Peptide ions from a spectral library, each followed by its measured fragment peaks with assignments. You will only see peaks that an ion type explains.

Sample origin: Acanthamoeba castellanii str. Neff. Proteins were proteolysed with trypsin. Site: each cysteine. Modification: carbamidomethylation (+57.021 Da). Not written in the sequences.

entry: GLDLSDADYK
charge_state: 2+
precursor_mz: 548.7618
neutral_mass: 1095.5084
peakList:
  - [129.102, 31, "y1-H2O"]
  - [130.086, 8, "y1-NH3"]
  - [136.076, 12, "imm Y"]
  - [143.118, 100, "a2"]
  - [147.113, 16, "y1"]
  - [171.113, 43, "b2"]
  - [173.128, 6, "int(LS-CO)"]
  - [201.123, 17, "int(LS)"]
  - [203.066, 3, "int(SD)"]
  - [229.118, 10, "int(LD)"]
  - [286.139, 38, "b3"]
  - [292.165, 3, "y2-H2O"]
  - [302.098, 3, "int(DAD)"]
  - [310.176, 44, "y2"]
  - [316.150, 3, "int(DLS)"]
  - [389.130, 14, "int(SDAD)"]
  - [425.202, 10, "y3"]
  - [478.226, 6, "y4-H2O"]
  - [496.240, 20, "y4"]
  - [611.267, 14, "y5"]
  - [698.298, 71, "y6"]
  - [811.381, 35, "y7"]
  - [908.401, 9, "y8-H2O"]
  - [926.409, 77, "y8"]
Estimated probability: 99%

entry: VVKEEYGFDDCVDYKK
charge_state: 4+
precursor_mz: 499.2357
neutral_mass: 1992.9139
peakList:
  - [102.055, 5, "imm E"]
  - [120.081, 62, "imm F"]
  - [129.102, 100, "y1-H2O"]
  - [130.086, 11, "y1-NH3"]
  - [133.043, 16, "imm C(cam)"]
  - [136.076, 56, "imm Y"]
  - [147.113, 19, "y1"]
  - [171.149, 37, "a2"]
  - [177.102, 27, "int(GF-CO)"]
  - [199.144, 11, "b2"]
  - [205.097, 9, "int(GF)"]
  - [228.170, 6, "int(VK)"]
  - [231.061, 4, "int(DD)"]
  - [259.092, 6, "int(EE)"]
  - [263.102, 5, "int(FD)"]
  - [275.207, 13, "y2"]
  - [276.064, 3, "int(DC)"]
  - [292.165, 10, "int(YK)"]
  - [320.123, 4, "int(GFD)"]
  - [375.132, 6, "int(DCV)"]
  - [387.186, 6, "int(KEE)"]
  - [391.092, 5, "int(DDC)"]
  - [438.271, 31, "y3"]
  - [486.256, 4, "int(VKEE)"]
  - [550.250, 5, "int(KEEY)"]
  - [553.298, 42, "y4"]
  - [585.324, 9, "b5"]
  - [652.367, 22, "y5"]
  - [805.408, 3, "b7"]
  - [812.396, 37, "y6"]
  - [927.424, 34, "y7"]
  - [1042.447, 30, "y8"]
  - [1189.519, 10, "y9"]
  - [1246.538, 33, "y10"]
  - [1409.603, 10, "y11"]
  - [1649.671, 8, "y13-H2O"]
  - [1667.692, 11, "y13"]
  - [1778.753, 6, "y14-NH3"]
  - [1795.782, 17, "y14"]
  - [1894.858, 6, "y15"]
Estimated probability: 99%